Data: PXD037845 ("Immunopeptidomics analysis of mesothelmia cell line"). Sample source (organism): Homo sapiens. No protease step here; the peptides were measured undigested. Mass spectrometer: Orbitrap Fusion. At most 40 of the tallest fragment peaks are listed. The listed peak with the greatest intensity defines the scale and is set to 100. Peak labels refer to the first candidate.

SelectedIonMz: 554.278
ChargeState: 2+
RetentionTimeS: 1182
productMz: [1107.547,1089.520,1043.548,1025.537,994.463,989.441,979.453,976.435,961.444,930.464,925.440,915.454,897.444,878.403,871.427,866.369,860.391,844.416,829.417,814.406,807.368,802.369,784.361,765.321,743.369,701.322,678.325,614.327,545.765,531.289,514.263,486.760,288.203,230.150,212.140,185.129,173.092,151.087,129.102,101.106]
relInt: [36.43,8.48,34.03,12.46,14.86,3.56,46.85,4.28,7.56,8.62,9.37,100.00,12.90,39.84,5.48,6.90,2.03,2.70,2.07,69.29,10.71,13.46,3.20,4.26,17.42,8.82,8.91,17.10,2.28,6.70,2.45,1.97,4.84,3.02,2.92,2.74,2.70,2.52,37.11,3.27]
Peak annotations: 288.203 y2 +RL, 531.289 y4 +NE, 678.325 y5 +M[+15.9949], 807.368 y6 +E, 878.403 y7 +A, 979.453 y8 +T, 230.150 b2 +KT, 514.263 y4-NH3, 614.327 y5-CH4SO, 743.369 y6-CH4SO, 814.406 y7-CH4SO, 860.391 y7-H2O, 915.454 y8-CH4SO, 961.444 y8-H2O, 212.140 b2-H2O, 101.106 a1, 545.765 prec-NH3^2+, 1107.547 prec
Assignment: KTAEM[+15.9949]NERL [very high]
Elemental formula: C44H78N14O17S; Monoisotopic mass: 1106.5390 Da; Matched intensity: 65%; Bonds covered: 6 of 8; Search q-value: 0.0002; Source protein: SWI/SNF-related matrix-associated actin-dependent regulator of chromatin subfamily A member 1 (SMARCA1, P28370); Residues: 687-695; Neutral mass: 1106.541 Da; Residues whose order the peaks leave open: N6-E7, R8-L9